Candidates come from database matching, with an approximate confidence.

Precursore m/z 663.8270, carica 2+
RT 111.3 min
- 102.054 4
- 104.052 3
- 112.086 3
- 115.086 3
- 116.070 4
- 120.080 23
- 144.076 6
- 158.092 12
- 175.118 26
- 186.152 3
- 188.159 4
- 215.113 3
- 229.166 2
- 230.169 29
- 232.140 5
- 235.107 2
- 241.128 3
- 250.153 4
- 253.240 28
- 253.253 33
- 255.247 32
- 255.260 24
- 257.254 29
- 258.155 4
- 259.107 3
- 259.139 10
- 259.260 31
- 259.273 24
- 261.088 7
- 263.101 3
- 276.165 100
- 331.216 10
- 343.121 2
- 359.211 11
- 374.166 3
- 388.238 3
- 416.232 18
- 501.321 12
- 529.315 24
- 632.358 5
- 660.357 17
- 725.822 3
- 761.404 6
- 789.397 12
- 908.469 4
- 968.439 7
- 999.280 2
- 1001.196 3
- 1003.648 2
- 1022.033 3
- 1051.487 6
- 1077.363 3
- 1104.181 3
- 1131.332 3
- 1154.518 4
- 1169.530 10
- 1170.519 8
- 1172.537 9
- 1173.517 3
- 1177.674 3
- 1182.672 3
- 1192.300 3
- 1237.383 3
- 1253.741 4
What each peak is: 175.118 [y1], 276.165 [y2], 968.439 [y8], 359.211 [b1], 416.232 [b2], 529.315 [b3], 660.357 [b4], 789.397 [b5], 1051.487 [b7], 158.092 [y1-NH3], 258.155 [y2-H2O], 259.139 [y2-NH3], 374.166 [y3-NH3], 331.216 [a1], 388.238 [a2], 501.321 [a3], 632.358 [a4], 761.404 [a5], 235.107 [internal FD-CO], 261.088 [internal ME], 263.101 [internal FD], 102.054 [imm E], 104.052 [imm M], 112.086 [imm R-NH3], 120.080 [imm F], 230.169 [intact tag]
Hits: {"(tmt)-EGIMEFDTR": "99%"}
Modifications: a TMT 6/10/11-plex tag on the N-terminus
Formula: C54[13C]4H92N13[15N]O19S
Mass error: -7.1 ppm
Bonds covered: 7 of 8
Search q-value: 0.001
Source protein: CD109 antigen (MGAL_10B063223, A0A8B6BTN2)
Location: 144-152
Residues the ladder does not order: F6-D7

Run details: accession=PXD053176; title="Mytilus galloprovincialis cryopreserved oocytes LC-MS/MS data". The sample material stems from Mytilus galloprovincialis. Sample details: material: oocytes; multiplexed conditions: seawater control, DMSO 1.5 M, ethylene glycol 1.5 M, each cryoprotectant with flash freezing or monitored slow freezing; fraction: 1. The protein sample was treated with trypsin for digestion. Instrument: LTQ Orbitrap Elite.